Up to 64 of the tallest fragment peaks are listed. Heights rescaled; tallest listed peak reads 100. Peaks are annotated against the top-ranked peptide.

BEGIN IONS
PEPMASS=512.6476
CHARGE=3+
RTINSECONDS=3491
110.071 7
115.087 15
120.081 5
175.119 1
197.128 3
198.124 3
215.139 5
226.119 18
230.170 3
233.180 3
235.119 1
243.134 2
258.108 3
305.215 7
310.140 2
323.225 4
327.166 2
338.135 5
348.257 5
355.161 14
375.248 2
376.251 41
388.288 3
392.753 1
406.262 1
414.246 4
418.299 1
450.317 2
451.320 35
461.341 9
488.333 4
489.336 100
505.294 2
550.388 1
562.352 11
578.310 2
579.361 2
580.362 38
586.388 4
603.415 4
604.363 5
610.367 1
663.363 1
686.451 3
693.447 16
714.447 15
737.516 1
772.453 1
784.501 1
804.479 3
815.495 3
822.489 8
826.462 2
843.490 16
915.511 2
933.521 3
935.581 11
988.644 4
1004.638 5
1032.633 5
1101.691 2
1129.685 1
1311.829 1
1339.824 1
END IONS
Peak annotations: y1 +K(+304.21) = 451.320, y2 +E = 580.362, y3 +L = 693.447, b1 +(+304.21)-A = 376.251, b2 +E = 505.294, b3 +V = 604.363, b5 +PA = 772.453, b6 +A = 843.490, y2-H2O = 562.352, a1 = 348.257, a6 = 815.495, whole tag = 305.215
Leading candidate: (+304.21)-AEVPAALEK(+304.21) (99%)
Chemical formula: C57[13C]14H120N12[15N]4O20
Calculated mass: 1534.9216 Da
Precursor error: -0.4 ppm
Bond coverage: 7 of 8
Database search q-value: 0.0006
Organism: Rattus norvegicus
Neutral mass: 1534.921 Da
Residues whose order the peaks leave open: P4-A5

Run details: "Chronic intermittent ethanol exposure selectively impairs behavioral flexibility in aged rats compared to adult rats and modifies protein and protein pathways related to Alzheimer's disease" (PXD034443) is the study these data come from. Sample origin: Rattus norvegicus. Recorded for this sample: material: hippocampus; time: aged (70 weeks old at start); tmt mix: ethanol gavage and water gavage rats; fraction: 1. The proteins were cleaved with trypsin. Mass spectrometer: Q Exactive HF.